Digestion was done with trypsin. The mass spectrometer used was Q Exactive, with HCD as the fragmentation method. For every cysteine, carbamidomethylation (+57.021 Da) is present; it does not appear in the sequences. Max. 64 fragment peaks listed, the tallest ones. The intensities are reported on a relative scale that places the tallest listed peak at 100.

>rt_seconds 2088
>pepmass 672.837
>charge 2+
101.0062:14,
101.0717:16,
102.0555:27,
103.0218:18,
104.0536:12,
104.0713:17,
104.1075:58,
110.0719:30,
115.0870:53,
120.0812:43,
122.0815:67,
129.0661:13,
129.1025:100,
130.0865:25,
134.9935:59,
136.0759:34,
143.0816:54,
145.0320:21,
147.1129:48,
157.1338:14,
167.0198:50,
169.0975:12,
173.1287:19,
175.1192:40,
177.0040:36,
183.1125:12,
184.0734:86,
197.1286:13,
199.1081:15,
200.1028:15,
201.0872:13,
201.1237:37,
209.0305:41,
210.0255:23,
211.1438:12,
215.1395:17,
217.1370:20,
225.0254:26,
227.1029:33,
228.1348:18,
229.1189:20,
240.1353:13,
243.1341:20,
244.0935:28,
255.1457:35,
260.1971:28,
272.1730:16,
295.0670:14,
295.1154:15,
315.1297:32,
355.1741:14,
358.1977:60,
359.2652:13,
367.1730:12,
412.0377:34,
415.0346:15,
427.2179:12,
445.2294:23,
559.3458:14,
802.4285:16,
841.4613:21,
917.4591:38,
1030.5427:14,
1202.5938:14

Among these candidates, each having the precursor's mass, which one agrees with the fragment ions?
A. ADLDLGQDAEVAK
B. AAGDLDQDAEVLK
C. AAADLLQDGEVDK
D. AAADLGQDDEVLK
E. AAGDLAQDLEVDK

AAGDLDQDAEVLK, candidate B. Matched ions (b and y): 1 for A, 11 for B, 3 for C, 5 for D and 7 for E.

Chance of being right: 99%
Fragment matches: Imm-Q at 101.0717 | Imm-E at 102.0555 | a2 at 115.0870 | y1-H2O at 129.1025 | y1-NH3 at 130.0865 | b2 at 143.0816 | y1 at 147.1129 | b3 at 200.1028 | int(AGD) at 244.0935 | y2 at 260.1971 | b4 at 315.1297 | y3 at 359.2652 | y5 at 559.3458 | y7 at 802.4285 | y8 at 917.4591 | y9 at 1030.5427 | y11 at 1202.5938